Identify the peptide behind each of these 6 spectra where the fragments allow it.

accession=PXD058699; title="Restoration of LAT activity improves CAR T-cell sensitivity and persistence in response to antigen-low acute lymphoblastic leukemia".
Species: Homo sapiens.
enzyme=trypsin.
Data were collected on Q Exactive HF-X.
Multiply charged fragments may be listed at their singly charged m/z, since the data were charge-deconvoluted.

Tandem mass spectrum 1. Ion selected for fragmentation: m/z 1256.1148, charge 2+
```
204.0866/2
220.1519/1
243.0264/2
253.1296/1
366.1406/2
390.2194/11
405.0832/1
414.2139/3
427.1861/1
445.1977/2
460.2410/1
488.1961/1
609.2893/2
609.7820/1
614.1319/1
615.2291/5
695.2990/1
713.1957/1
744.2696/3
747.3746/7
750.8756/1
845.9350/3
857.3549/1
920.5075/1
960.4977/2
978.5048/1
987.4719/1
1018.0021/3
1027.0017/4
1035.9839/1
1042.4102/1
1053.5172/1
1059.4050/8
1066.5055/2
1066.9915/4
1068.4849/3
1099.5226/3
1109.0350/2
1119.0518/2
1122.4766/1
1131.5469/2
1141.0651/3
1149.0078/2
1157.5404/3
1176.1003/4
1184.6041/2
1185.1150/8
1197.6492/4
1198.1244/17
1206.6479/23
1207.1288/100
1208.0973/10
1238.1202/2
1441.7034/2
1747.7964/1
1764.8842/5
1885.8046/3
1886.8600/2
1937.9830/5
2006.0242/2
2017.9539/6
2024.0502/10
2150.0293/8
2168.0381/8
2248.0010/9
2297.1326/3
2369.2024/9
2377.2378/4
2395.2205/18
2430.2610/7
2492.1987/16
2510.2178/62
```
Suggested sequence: R[Label:13C(6)]GTS[Phospho]PR[Label:13C(6)]PPEGGLGYSQLGDDDLK[Label:2H(4)]
P(correct): 0.60
Other possibilities: something unlisted, probability 0.40
Peak assignments:
- b2, 220.1519
- b4-H3PO4, 390.2194
- b4, 488.1961
- b6, 747.3746
- b19-H3PO4++, 960.4977
- b20-H3PO4++, 1018.0021
- b20++, 1066.9915
- y10, 1157.5404
- p-H3PO4++, 1207.1288
- y14, 1441.7034
- y17, 1764.8842
- y19-H2O, 2006.0242
- b19, 2017.9539
- y19, 2024.0502
- b21-H3PO4, 2150.0293
- b21, 2248.0010

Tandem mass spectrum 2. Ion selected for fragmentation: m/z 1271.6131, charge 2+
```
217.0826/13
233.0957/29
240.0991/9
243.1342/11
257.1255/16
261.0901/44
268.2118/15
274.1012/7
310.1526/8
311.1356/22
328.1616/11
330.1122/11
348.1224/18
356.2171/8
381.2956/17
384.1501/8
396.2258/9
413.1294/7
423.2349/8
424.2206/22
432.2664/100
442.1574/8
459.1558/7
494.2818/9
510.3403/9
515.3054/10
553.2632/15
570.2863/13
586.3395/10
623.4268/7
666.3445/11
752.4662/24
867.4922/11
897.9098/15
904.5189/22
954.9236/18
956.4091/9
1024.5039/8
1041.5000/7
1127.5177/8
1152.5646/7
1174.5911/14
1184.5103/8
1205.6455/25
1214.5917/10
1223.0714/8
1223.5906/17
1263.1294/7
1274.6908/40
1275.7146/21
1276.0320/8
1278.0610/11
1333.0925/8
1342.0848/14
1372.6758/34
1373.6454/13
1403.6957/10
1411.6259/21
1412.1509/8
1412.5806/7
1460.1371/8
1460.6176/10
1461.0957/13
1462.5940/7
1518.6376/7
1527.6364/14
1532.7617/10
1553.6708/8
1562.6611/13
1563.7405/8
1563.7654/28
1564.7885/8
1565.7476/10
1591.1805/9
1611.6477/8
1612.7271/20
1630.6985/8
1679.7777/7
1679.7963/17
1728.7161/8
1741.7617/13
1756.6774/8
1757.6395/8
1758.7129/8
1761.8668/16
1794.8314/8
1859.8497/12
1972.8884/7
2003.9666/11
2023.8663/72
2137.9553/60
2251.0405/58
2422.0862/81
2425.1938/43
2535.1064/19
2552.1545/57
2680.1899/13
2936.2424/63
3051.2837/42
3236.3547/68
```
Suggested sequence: QQAIELTQEEPYSDIIAT[Phospho]PGPR[Label:13C(6)]
P(correct): 0.90
Molecular formula: C101[13C]6H171N28O41P
Monoisotopic mass: 2541.2095 Da
Cleavages seen: 6 of 21
Taxon: Homo sapiens
Peak assignments:
- b2-NH3, 240.0991
- b2, 257.1255
- b3-H2O, 310.1526
- b3-NH3, 311.1356
- b3, 328.1616
- internal IEL, 356.2171
- b4-H2O, 423.2349
- b4-NH3, 424.2206
- y4, 432.2664
- y5-H3PO4, 515.3054
- b5-NH3, 553.2632
- b5, 570.2863
- y6-H3PO4, 586.3395
- b6-NH3, 666.3445
- b9-NH3, 1024.5039
- b10-H2O, 1152.5646
- y12-H3PO4, 1274.6908
- y12, 1372.6758
- y14-H3PO4, 1532.7617
- y14-H2O, 1612.7271
- y15-NH3, 1741.7617
- y16-H3PO4, 1761.8668
- y16, 1859.8497

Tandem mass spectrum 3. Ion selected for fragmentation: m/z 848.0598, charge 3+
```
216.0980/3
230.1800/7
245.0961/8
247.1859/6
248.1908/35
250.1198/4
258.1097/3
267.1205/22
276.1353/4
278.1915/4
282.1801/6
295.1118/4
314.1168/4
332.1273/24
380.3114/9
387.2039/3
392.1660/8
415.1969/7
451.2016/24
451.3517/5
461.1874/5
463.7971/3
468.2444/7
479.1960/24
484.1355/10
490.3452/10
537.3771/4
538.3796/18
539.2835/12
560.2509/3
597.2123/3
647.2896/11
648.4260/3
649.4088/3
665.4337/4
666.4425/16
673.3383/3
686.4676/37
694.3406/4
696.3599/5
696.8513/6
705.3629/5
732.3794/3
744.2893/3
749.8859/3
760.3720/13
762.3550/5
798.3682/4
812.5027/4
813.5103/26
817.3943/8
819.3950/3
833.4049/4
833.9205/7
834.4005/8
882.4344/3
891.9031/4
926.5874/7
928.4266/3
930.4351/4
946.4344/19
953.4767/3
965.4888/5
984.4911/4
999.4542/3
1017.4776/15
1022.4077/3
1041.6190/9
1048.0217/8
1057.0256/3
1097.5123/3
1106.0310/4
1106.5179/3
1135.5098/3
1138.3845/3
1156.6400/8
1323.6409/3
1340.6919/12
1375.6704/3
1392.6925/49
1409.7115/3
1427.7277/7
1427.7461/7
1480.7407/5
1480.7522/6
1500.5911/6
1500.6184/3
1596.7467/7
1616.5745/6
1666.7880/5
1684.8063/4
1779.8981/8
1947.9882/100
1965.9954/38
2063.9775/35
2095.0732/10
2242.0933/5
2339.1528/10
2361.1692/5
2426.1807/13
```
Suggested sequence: none found

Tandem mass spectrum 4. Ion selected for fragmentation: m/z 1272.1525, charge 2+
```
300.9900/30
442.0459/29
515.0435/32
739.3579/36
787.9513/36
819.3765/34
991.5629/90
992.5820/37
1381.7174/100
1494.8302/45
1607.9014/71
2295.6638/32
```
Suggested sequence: LNS[Phospho]NTQVVLLSATMPSDVLEVTK[Label:2H(4)]
P(correct): 0.30
Other possibilities: LNSNT[Phospho]QVVLLSATMPSDVLEVTK[Label:2H(4)], probability 0.25; something unlisted, probability 0.45
Too few site-determining ions to place the modification firmly.
Peak assignments, assuming the first:
- y9, 991.5629
- y13, 1381.7174
- y14, 1494.8302
- y15, 1607.9014

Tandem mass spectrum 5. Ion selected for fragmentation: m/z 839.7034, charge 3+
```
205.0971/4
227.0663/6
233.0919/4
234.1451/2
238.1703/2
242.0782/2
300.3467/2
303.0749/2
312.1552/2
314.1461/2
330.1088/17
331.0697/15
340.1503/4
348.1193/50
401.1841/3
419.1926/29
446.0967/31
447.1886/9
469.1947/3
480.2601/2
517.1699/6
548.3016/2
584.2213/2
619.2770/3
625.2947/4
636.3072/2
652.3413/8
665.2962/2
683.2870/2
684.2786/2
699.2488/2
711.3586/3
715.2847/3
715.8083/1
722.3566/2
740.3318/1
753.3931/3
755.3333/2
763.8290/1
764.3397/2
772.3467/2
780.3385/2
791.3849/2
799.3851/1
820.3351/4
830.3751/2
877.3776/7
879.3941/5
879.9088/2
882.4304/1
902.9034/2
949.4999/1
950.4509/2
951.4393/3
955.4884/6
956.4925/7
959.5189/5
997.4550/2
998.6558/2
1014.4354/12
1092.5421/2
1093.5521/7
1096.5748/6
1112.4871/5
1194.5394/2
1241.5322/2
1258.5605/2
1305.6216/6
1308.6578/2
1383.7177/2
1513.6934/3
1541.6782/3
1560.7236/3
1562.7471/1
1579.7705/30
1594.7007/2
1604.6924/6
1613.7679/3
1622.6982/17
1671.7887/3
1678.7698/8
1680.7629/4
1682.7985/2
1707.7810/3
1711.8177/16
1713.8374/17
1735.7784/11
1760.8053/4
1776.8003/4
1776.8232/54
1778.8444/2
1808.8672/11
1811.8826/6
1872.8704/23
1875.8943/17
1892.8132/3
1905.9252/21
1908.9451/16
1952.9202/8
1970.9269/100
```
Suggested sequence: S[Phospho]YDVPPPPM[Oxidation]EPDHPFYSNISK[Label:2H(4)]
P(correct): 0.90
Molecular formula: C111H154[2H]4N25O38PS
Monoisotopic mass: 2516.0909 Da
Cleavages seen: 8 of 20
Peak assignments:
- b2-H3PO4, 233.0919
- y2, 238.1703
- a2, 303.0749
- internal DVP, 312.1552
- b2, 331.0697
- b3-H3PO4, 348.1193
- b3, 446.0967
- b4-H3PO4, 447.1886
- y8++, 480.2601
- internal PPPPM[Oxidation]E, 665.2962
- internal PFYSNI, 722.3566
- y8, 959.5189
- y9, 1096.5748
- y11, 1308.6578
- y15, 1778.8444
- y16-CH4SO, 1811.8826
- y16, 1875.8943
- y17-CH4SO, 1908.9451

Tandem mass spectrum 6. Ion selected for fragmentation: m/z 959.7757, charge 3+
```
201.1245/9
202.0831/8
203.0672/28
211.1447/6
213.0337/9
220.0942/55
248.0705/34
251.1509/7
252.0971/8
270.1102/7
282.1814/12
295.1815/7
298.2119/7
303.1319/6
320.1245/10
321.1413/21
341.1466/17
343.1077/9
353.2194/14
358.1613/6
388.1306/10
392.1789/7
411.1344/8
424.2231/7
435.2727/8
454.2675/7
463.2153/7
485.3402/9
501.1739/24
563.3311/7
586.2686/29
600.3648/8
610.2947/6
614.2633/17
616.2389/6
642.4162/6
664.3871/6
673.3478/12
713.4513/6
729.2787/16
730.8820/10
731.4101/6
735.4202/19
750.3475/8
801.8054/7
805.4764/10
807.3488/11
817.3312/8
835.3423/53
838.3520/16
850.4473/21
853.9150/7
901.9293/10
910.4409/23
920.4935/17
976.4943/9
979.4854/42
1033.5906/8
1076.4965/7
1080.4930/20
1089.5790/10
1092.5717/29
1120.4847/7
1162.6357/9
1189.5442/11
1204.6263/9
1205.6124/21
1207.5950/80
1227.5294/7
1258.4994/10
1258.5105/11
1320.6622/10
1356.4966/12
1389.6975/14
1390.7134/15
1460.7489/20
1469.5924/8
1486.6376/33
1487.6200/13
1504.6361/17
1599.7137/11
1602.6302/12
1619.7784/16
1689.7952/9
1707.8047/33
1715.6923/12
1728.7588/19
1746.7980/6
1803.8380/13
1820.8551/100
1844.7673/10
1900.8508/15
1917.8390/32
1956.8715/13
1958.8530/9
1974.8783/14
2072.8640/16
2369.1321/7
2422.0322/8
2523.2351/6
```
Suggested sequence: SC[Carbamidomethyl]YSSLHPTSS[Phospho]SIDLELDK[Label:2H(4)]PIAATSN
P(correct): 0.40
Other possibilities: SC[Carbamidomethyl]YSSLHPTSSS[Phospho]IDLELDK[Label:2H(4)]PIAATSN, probability 0.25; SC[Carbamidomethyl]YSSLHPTS[Phospho]SSIDLELDK[Label:2H(4)]PIAATSN, probability 0.20; SC[Carbamidomethyl]YSSLHPT[Phospho]SSSIDLELDK[Label:2H(4)]PIAATSN, probability 0.10
Too few site-determining ions to place the modification firmly.
Taxon: Homo sapiens
Peak assignments, assuming the first:
- y2-H2O, 202.0831
- y2-NH3, 203.0672
- y2, 220.0942
- b2, 248.0705
- internal PIA, 282.1814
- y3-H2O, 303.1319
- y3, 321.1413
- internal PIAA, 353.2194
- internal DLE, 358.1613
- y4, 392.1789
- b3, 411.1344
- internal PIAAT, 454.2675
- y5, 463.2153
- y7, 673.3478
- b14++, 801.8054
- y8, 805.4764
- a7, 807.3488
- b7-H2O, 817.3312
- b7, 835.3423
- y9, 920.4935
- y10, 1033.5906
- b10, 1120.4847
- y11, 1162.6357
- b12-H2O, 1356.4966
- y13, 1390.7134
- b13-H2O, 1469.5924
- b14-H3PO4, 1504.6361
- b14, 1602.6302
- b15, 1715.6923
- b16-H3PO4, 1746.7980
- b16, 1844.7673
- b18-H3PO4, 1974.8783
- b18, 2072.8640